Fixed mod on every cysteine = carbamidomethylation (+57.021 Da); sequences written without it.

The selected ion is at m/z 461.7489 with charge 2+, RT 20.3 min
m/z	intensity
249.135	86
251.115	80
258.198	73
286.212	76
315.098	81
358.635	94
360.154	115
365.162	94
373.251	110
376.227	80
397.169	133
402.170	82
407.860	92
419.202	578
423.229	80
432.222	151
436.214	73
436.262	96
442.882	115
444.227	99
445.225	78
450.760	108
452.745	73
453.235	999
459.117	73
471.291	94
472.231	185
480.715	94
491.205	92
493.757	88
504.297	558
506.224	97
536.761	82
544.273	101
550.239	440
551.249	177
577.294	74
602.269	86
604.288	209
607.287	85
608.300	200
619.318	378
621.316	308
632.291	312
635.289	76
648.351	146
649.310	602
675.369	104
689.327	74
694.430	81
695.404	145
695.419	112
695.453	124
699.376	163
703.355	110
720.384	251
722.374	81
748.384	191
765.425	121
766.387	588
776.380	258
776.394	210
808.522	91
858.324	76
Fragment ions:
373.251 → y(3)
402.170 → b(3)-NH3
419.202 → b(3)
452.745 → p-H2O²⁺
453.235 → p-NH3²⁺
504.297 → y(4)
550.239 → b(4)
619.318 → y(5)
621.316 → a(5)
632.291 → b(5)-NH3
649.310 → b(5)
720.384 → a(6)
748.384 → b(6)
766.387 → y(6)
Call: RFDMVVR
Certainty: firm, 99%
Modified residues: none
Formula: C40H67N13O10S
Mass error: -2.4 ppm
Matched intensity: 50%
Bonds covered: 6 of 6
Residues whose order the peaks leave open: none

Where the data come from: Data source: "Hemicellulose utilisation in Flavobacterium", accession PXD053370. Species sampled: Flavobacterium sp. F52. Conditions of this sample: strain: DSM2064 (UW101); material: whole cells; medium: minimal A medium with xyloglucan. Protein cleavage by trypsin. Mass spectrometer used: Orbitrap Fusion.